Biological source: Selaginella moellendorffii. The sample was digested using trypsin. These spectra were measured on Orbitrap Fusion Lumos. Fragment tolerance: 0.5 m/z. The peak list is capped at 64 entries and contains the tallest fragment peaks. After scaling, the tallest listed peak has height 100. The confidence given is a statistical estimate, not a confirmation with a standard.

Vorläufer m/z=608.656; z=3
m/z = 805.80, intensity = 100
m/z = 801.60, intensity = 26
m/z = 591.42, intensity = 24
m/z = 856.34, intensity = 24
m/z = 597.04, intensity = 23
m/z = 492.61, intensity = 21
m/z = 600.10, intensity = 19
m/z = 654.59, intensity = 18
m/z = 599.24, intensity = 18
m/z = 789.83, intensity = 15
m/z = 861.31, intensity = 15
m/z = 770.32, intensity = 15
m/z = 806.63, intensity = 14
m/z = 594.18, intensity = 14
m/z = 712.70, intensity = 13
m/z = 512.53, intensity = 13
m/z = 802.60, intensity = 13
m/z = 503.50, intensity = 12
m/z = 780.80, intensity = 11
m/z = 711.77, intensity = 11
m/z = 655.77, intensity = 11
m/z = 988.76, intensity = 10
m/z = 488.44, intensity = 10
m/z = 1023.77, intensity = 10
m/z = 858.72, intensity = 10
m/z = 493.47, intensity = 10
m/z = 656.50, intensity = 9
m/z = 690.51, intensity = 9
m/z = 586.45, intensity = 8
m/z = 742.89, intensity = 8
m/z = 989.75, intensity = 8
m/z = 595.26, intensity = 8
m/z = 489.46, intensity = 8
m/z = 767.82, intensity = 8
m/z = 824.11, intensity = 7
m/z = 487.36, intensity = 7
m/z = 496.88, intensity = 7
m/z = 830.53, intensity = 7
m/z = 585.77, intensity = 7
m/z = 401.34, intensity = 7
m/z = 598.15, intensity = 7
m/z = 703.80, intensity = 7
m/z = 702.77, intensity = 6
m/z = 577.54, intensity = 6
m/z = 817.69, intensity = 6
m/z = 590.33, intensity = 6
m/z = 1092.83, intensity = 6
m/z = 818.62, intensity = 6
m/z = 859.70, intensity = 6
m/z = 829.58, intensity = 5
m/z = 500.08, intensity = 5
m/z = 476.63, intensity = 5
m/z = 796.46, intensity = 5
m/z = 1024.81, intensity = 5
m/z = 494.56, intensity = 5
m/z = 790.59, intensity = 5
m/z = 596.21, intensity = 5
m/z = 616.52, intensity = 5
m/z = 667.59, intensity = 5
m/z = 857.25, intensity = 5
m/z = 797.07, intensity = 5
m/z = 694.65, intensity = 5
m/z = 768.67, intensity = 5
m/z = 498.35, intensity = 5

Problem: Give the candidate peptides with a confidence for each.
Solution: LTADIISHTAFGSSYLK
Conf.: 99%

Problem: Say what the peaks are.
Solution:
| m/z | ion |
|---|---|
| 654.59 | y6 |
| 801.60 | y7 |
| 487.36 | y9(2+) |
| 712.70 | y13(2+) |
| 770.32 | y14(2+) |
| 805.80 | y15(2+) |
| 856.34 | y16(2+) |
| 401.34 | b4 |
| 1023.77 | b10 |
| 512.53 | b10(2+) |
| 503.50 | b10-18(2+) |
| 802.60 | y7 M+1 |
| 1024.81 | b10 M+1 |

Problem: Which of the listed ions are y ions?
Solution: y6, y7, y9, y13, y14, y15 and y16.

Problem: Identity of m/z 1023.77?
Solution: Ion b10 is the peak at m/z 1023.77: the first 10 residues (LTADIISHTA), charge 1+.

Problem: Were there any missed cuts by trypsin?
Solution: No.

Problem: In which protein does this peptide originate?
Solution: Uncharacterized protein (SELMODRAFT_186869, D8TAG2), residues 208 to 224; the same sequence is also encoded elsewhere (other genes: 3).